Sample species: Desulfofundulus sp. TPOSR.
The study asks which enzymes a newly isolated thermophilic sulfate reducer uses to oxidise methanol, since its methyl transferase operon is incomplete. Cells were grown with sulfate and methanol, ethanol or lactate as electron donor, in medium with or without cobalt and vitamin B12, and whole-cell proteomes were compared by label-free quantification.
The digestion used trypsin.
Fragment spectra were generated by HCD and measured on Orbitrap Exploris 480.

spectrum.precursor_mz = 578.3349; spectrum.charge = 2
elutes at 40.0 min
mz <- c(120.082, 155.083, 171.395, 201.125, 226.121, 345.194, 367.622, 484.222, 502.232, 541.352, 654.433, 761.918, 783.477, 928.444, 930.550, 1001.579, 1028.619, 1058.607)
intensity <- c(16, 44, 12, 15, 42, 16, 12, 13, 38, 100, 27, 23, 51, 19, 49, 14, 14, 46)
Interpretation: PGAFEIPVVAR 99%
Modifications: none
Formula: C54H86N14O14
Monoisotopic mass: 1154.6448 Da
Explained intensity: 80%
Bond coverage: 6 of 10
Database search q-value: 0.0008
Observed mass: 1154.655 Da
Annotated peaks:
mz,ion
541.352,y5
783.477,y7
930.550,y8
1058.607,y10
155.083,b2
226.121,b3
502.232,b5
654.433,y6
120.082,F immonium
1001.579,y9
484.222,b5-H2O